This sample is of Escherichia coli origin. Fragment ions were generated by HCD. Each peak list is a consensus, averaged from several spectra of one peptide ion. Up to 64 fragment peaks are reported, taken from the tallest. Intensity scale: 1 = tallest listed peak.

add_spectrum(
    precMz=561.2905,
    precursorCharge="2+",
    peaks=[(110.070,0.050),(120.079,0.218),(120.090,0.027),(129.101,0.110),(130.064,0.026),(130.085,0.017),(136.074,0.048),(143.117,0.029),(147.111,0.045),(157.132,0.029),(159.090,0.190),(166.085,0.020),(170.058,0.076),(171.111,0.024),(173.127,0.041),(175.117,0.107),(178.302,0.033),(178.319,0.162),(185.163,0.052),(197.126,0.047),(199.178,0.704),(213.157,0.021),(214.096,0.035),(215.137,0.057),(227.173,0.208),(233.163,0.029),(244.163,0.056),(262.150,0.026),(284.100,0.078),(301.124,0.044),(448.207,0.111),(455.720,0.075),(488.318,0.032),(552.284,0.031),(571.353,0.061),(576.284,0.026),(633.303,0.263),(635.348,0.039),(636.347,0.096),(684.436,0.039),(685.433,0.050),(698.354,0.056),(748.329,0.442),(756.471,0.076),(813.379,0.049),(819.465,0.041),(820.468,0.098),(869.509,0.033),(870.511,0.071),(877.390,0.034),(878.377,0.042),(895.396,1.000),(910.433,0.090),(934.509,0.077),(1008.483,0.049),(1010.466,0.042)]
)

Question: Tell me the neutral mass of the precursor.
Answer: In daltons, 1120.566, from (m/z − 1.00728) × 2.

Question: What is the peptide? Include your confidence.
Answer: {"LIFN[Deamidated]GQWSR": 0.99}

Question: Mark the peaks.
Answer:
- y1, 175.117
- y2, 262.150
- y4, 576.284
- y5, 633.303
- y6, 748.329
- y7, 895.396
- y7++, 448.207
- y8, 1008.483
- b2, 227.173
- y7-H2O, 877.390
- y7-NH3, 878.377
- a2, 199.178
- prec-H2O++, 552.284
- Imm-F, 120.079
- Imm-W, 159.090